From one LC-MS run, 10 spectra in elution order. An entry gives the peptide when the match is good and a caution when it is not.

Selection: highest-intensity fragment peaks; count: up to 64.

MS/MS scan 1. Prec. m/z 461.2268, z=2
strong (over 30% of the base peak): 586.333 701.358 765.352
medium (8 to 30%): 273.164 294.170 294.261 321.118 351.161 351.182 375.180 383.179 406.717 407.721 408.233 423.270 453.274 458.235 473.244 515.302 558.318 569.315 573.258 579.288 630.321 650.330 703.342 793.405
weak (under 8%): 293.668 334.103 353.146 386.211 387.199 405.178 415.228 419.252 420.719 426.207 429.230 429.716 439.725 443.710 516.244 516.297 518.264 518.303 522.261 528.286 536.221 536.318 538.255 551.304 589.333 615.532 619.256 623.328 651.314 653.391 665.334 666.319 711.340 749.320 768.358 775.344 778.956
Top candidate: [+43.0058]-IDAM[+15.9949]REK, probability 40%
Precursor neutral mass: 920.439 Da
Peaks accounted for: {"351.182": "y(6)-64^2", "383.179": "y(6)^2", "415.228": "y(3)-17", "579.288": "y(4)", "650.330": "y(5)", "701.358": "y(6)-64", "711.340": "b(6)-64", "765.352": "y(6)", "775.344": "b(6)"}

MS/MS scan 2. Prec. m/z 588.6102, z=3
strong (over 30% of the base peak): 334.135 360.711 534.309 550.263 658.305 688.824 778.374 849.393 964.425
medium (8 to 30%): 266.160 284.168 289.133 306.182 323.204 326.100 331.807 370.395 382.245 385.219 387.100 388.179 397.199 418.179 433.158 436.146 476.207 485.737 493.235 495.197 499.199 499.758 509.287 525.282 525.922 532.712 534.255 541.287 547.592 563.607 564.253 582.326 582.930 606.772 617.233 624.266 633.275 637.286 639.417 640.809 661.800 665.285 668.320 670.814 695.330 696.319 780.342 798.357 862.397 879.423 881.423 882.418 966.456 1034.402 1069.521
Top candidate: [+43.0058]-ESKPPDTSTDEC[+57.0215]KVK, probability 30%; else ESK[+43.0058]PPDTSTDEC[+57.0215]KVK, probability 5%
Too few site-determining ions to place the modification firmly.
Precursor neutral mass: 1762.809 Da
Peaks accounted for (top candidate): {"323.204": "int KPP", "388.179": "b(3)", "433.158": "int STDE", "534.255": "y(9)^2", "534.309": "y(4)", "582.930": "p-17^3", "688.824": "y(12)^2", "778.374": "y(6)", "780.342": "b(7)-18", "798.357": "b(7)", "862.397": "y(7)-17", "879.423": "y(7)", "966.456": "y(8)"}

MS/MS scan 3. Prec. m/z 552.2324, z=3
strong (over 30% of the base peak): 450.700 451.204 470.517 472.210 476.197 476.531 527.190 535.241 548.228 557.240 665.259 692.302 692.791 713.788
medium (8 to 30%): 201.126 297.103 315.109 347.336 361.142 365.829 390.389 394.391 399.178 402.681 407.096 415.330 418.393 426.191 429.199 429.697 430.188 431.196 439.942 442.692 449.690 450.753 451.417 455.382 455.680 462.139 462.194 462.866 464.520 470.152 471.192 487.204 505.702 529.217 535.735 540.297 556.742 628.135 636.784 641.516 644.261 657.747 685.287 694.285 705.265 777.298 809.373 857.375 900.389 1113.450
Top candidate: VEPGC[+57.0215]PDPC[+57.0215]K[+43.0058]HC[+57.0215]R, probability 40%
Precursor neutral mass: 1653.675 Da
Peaks accounted for: {"201.126": "a(2)", "450.700": "y(6)^2", "451.204": "y(6)^2 13C", "472.210": "y(3)", "476.197": "y(11)^3", "476.531": "y(11)^3 13C", "548.228": "y(8)-17^2", "556.742": "y(8)^2", "665.259": "y(10)^2", "713.788": "y(11)^2", "900.389": "y(6)"}

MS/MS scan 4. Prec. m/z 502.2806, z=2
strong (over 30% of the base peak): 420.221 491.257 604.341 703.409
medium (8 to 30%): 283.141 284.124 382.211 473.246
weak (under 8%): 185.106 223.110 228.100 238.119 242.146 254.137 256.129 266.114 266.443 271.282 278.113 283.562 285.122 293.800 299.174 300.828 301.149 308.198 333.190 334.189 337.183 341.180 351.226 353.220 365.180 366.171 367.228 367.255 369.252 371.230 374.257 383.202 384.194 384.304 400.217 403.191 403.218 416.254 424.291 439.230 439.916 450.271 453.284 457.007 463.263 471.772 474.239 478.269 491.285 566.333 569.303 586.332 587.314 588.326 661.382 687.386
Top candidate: [+43.0058]-EKVLASSAR, probability 75%; else EK[+43.0058]VLASSAR, probability 15%
Too few site-determining ions to place the modification firmly.
Precursor neutral mass: 1002.547 Da
Peaks accounted for (top candidate): {"283.141": "b(2)-18", "284.124": "b(2)-17", "301.149": "b(2)", "333.190": "y(3)", "371.230": "int VLAS", "382.211": "b(3)-18", "400.217": "b(3)", "403.191": "y(4)-17", "416.254": "y(8)^2", "420.221": "y(4)", "473.246": "y(5)-18", "474.239": "y(5)-17", "491.257": "y(5)", "566.333": "b(5)-18", "586.332": "y(6)-18", "587.314": "y(6)-17", "604.341": "y(6)", "703.409": "y(7)"}

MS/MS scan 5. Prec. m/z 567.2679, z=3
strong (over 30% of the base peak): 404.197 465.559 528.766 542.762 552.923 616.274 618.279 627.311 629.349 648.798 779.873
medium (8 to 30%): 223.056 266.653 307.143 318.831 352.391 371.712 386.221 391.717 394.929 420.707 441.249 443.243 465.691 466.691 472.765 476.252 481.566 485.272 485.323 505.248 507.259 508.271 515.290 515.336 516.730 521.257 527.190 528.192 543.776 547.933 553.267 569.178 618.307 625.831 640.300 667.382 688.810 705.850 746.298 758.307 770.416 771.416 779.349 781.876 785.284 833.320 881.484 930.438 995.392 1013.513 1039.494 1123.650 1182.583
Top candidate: [+43.0058]-VDKRVEPGC[+57.0215]PDPC[+57.0215]K, probability 30%
Precursor neutral mass: 1698.782 Da
Peaks accounted for: {"307.143": "y(2)", "404.197": "y(3)", "465.691": "y(8)^2", "481.566": "y(12)^3", "527.190": "int PGC[+57.0215]PD", "542.762": "b(9)^2", "616.274": "y(5)", "640.300": "b(11)-17^2", "648.798": "b(11)^2", "688.810": "b(12)-17^2", "758.307": "y(6)-18", "770.416": "b(6)", "779.349": "y(13)^2", "833.320": "y(7)"}

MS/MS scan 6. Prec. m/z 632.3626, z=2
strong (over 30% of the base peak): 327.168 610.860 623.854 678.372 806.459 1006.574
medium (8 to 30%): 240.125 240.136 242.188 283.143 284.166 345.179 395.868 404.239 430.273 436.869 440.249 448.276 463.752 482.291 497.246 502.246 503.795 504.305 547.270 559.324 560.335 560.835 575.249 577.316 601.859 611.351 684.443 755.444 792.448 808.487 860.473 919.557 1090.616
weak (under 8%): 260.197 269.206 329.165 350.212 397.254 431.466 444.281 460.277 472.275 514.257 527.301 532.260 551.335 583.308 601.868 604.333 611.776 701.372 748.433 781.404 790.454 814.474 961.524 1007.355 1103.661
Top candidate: [+43.0058]-TLSIKTESTLK, probability 90%
Explained intensity: 55%; Precursor neutral mass: 1262.711 Da; Residues whose order the peaks leave open: S8-T9, L10-K11
Peaks accounted for: {"240.136": "b(2)-18", "242.188": "y(2)-18", "260.197": "y(2)", "327.168": "b(3)-18", "345.179": "b(3)", "430.273": "y(4)-18", "440.249": "b(4)-18", "448.276": "y(4)", "460.277": "y(8)^2", "472.275": "int IKTE", "503.795": "y(9)^2", "551.335": "y(10)-18^2", "560.335": "y(10)^2", "560.835": "y(10)^2 13C", "577.316": "y(5)", "623.854": "p-17^2", "678.372": "y(6)", "806.459": "y(7)", "919.557": "y(8)", "1006.574": "y(9)"}

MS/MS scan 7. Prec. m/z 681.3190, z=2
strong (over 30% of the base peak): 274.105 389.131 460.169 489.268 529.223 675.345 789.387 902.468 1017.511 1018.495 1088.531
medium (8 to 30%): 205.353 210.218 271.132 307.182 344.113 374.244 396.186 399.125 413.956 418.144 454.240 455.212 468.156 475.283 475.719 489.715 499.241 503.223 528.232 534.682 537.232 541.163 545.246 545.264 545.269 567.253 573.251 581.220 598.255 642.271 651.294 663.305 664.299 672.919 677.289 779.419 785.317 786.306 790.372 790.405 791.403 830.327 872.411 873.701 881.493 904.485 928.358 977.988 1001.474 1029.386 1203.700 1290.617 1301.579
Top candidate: ASDADLNWN[+0.9840]NLK, probability 90%; else ASDADLNWNN[+0.9840]LK, probability 10%
Too few site-determining ions to place the modification firmly.
Explained intensity: 36%; Precursor neutral mass: 1360.623 Da; Residues whose order the peaks leave open: S2-D3, N10-K12
Peaks accounted for (top candidate): {"274.105": "b(3)", "374.244": "y(3)", "389.131": "int SDAD", "460.169": "b(5)", "489.268": "y(4)", "573.251": "b(6)", "675.345": "y(5)", "789.387": "y(6)", "902.468": "y(7)", "1017.511": "y(8)", "1088.531": "y(9)", "1290.617": "y(11)"}

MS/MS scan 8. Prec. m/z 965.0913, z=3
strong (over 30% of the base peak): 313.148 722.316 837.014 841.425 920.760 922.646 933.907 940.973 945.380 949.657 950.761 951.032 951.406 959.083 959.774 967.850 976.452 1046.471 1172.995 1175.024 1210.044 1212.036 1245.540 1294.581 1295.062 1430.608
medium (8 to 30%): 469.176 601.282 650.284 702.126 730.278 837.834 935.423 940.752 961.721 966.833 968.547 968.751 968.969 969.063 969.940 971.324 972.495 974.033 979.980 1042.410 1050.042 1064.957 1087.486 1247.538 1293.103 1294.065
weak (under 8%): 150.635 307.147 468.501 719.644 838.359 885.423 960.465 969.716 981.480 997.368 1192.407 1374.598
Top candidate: unassigned
Precursor neutral mass: 2892.252 Da

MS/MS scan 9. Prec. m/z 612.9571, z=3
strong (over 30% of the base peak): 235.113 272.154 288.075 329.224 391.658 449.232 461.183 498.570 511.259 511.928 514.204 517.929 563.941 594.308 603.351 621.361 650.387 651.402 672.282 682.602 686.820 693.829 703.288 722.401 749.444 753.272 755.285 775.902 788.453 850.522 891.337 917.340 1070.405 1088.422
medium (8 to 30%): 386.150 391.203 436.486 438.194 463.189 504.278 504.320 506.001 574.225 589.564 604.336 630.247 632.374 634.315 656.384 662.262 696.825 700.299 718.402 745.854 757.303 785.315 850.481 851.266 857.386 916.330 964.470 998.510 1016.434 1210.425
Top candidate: no peptide assigned
Precursor neutral mass: 1835.849 Da

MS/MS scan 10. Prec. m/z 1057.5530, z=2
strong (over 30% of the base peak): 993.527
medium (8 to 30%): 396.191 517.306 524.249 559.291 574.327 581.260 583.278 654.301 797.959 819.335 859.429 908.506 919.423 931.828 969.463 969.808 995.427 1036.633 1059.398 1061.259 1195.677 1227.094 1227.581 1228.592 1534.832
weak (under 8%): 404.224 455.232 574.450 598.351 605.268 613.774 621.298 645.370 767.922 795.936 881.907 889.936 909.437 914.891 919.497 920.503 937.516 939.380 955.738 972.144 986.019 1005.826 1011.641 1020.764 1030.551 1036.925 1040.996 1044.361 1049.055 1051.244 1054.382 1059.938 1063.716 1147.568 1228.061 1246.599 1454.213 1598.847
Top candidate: GAP[+15.9949]GPQGPP[+15.9949]GAP[+15.9949]GPLGIAGLTGAR, probability 35%
Precursor neutral mass: 2113.091 Da
Peaks accounted for: {"396.191": "b(5)", "404.224": "y(4)", "517.306": "y(5)", "524.249": "b(6)", "574.327": "y(6)", "581.260": "b(7)", "598.351": "y(13)^2", "645.370": "y(7)", "795.936": "y(18)^2", "908.506": "y(20)^2", "919.423": "b(11)", "993.527": "y(22)^2", "1049.055": "p-17^2", "1195.677": "y(13)"}

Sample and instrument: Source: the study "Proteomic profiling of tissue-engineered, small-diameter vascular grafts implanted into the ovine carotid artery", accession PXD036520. Sample origin: Ovis aries. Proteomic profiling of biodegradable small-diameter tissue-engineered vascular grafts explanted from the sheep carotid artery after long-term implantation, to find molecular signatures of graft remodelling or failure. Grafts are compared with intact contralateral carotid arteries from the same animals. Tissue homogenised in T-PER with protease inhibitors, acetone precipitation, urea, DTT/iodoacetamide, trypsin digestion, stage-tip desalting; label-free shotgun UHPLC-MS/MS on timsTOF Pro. Peptides were produced with trypsin as the protease. MS instrument: timsTOF Pro.